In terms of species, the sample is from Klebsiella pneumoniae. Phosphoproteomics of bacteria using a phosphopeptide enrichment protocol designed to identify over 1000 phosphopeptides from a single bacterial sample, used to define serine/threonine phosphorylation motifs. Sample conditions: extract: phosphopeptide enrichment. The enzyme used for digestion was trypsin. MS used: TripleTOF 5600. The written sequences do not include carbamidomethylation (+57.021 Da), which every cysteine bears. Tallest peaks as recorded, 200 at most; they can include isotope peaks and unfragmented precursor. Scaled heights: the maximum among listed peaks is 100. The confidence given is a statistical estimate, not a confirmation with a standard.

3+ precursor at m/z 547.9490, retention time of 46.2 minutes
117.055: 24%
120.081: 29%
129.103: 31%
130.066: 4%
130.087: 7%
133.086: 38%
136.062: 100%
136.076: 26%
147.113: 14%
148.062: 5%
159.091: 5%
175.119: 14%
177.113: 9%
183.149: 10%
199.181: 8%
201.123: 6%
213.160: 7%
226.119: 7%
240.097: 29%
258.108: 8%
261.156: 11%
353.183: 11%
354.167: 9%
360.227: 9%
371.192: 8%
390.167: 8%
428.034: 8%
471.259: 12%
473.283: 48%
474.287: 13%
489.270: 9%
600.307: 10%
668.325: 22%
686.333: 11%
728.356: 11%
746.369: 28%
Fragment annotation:
  147.113 y1
  261.156 y2
  360.227 y3
  489.270 y4
  746.369 y6
  258.108 b2
  371.192 b3
  686.333 b6
  129.103 y1-H2O
  130.087 y1-NH3
  471.259 y4-H2O
  600.307 y5-NH3
  728.356 y6-H2O
  240.097 b2-H2O
  353.183 b3-H2O
  354.167 b3-NH3
  668.325 b6-H2O
Candidates: {"QEIVTDPLEQEVNK": "99%"}
Modified residues: none | Monoisotopic mass: 1640.8257 Da | Error: -0.3 ppm | Matched intensity: 39% | Cleavages seen: 8 of 13 | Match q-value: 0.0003 | Protein match: NADH-quinone oxidoreductase subunit B (nuoB, A6TBX3) | Location: 22-35 | Organism: Klebsiella pneumoniae | Order not shown by the fragments: Q1-E2, V4-D6, P7-L8, E9-Q10